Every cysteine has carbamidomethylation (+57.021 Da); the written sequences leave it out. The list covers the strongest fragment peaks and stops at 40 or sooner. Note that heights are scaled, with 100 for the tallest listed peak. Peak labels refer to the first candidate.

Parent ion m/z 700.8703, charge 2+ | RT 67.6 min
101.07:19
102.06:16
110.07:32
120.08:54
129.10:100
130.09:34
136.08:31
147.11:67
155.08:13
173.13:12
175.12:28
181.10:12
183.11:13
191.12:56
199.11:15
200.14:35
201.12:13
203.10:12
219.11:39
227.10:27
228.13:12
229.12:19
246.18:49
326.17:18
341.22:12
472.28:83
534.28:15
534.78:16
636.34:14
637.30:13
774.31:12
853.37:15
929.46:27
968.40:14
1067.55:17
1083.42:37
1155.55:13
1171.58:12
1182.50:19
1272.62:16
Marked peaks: E immonium 102.06, y1-18 129.10, y1-17 130.09, y1 147.11, y2 246.18, PEV internal 326.17, LNL internal 341.22, y4 472.28, b8 929.46, b10 1155.55, y10 1171.58, y11 1272.62
Top candidate: KTDDLNLEPEVK
ID confidence: fairly high
Calculated monoisotopic mass: 1399.7195 Da | Precursor mass error: +4.7 ppm | Explained intensity: 42% | Cleavages seen: 5 of 11 | Taxon: Caenorhabditis elegans | Measured neutral mass: 1399.726 Da | Order not shown by the fragments: D3-E8, P9-E10

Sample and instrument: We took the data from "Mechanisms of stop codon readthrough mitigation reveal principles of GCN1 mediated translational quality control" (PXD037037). Species listed for the study: Caenorhabditis elegans and Homo sapiens. Cleavage enzyme: trypsin. Run on Q Exactive HF, fragmented with HCD.